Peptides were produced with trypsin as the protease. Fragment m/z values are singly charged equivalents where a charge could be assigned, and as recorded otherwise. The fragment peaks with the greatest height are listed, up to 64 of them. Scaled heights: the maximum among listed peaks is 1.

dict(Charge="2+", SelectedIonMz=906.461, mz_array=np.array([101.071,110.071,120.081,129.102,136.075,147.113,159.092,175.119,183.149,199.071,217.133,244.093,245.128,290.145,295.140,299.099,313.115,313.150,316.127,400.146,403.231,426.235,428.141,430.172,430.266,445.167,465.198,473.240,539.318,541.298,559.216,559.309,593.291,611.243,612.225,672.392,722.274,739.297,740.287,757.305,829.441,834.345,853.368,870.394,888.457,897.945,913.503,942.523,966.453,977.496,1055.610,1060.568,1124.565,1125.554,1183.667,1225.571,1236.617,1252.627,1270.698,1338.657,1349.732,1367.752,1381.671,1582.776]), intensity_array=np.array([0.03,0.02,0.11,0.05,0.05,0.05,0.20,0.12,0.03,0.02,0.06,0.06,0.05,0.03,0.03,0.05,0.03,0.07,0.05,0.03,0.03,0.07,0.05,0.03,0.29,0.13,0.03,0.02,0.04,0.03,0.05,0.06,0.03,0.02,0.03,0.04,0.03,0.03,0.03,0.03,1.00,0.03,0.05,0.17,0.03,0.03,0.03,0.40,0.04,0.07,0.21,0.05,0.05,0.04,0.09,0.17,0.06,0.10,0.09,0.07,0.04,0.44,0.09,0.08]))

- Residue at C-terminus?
  The residue is arginine (R).

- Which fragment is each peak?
  175.119	y1
290.145	y2
403.231	y3
829.441	y7
942.523	y8
1055.610	y9
1183.667	y10
1270.698	y11
1367.752	y12
445.167	b4
757.305	b7
870.394	b8
1349.732	y12-H2O
199.071	b2-H2O
313.115	b3-H2O
428.141	b4-NH3
611.243	b6-H2O
612.225	b6-NH3
739.297	b7-H2O
740.287	b7-NH3
853.368	b8-NH3
966.453	b9-NH3
897.945	precursor-NH3++
295.140	int. PSQ-H2O
313.150	int. PSQ
316.127	int. SNN
426.235	int. PSQL
539.318	int. PSQLL
101.071	immonium Q

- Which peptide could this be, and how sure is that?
  (+42.01)-SSNNPSQLLPSELIDR
Chance of being right: 99%

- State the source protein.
  U6 snRNA-associated Sm-like protein LSm5 (LOC104232818, A0A1U7X0P4, Nicotiana sylvestris), residues 2 to 17.

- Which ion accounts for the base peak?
  m/z 829.441, ion y7, the last 7 residues (PSELIDR), charge 1+.

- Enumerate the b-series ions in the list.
  b4, b7 and b8.

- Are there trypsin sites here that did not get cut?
  None.